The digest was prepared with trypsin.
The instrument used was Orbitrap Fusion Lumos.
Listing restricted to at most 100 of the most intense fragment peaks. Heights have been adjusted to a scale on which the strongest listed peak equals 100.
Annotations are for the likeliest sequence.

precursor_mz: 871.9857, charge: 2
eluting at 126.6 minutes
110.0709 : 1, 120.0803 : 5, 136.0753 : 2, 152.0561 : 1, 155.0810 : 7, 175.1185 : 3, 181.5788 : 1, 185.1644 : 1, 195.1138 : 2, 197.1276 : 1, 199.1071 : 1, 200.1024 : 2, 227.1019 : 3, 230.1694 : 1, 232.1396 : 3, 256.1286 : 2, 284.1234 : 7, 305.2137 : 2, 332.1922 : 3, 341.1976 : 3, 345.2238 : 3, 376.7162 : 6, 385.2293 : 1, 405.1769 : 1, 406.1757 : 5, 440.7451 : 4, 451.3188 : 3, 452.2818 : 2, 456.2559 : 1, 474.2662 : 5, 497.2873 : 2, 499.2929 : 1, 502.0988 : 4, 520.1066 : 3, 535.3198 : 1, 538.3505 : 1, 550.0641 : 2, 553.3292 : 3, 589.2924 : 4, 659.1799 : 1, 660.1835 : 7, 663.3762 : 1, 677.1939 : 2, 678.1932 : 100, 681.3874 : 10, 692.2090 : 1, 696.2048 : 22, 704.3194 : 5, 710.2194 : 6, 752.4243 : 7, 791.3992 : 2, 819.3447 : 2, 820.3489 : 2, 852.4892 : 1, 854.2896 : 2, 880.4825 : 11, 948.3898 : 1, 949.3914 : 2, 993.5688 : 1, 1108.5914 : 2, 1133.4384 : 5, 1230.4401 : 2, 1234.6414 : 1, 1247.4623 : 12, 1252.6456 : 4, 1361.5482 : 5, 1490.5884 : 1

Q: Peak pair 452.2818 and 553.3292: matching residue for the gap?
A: That is a gap of 101.0474, so it matches threonine (T) (residue mass 101.0477).

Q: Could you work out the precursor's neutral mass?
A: The value is 1741.957 Da, the product of (m/z − 1.00728) and 2.

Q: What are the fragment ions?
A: immonium F at 120.0803, whole tag at 305.2137, b1 at 452.2818, b2-H2O at 535.3198, b2 at 553.3292, b3-H2O at 663.3762, b3 at 681.3874, b4 at 752.4243, a5 at 852.4892, b5 at 880.4825, b6 at 993.5688, b7 at 1108.5914, b9-H2O at 1234.6414, b9 at 1252.6456

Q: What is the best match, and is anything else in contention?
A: (tmtpro)-FTQAQLDSGLVLF
Match confidence: 0.99
Other possibilities: n/a

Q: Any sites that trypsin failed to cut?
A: No, none.

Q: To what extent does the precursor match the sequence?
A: theoretical_mz=871.9860; error=-0.4 ppm.

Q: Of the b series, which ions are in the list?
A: b1, b2, b3, b4, b5, b6, b7 and b9.

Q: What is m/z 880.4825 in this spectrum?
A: m/z 880.4825 is due to b5, that is, the first 5 residues (FTQAQ), charge 1+.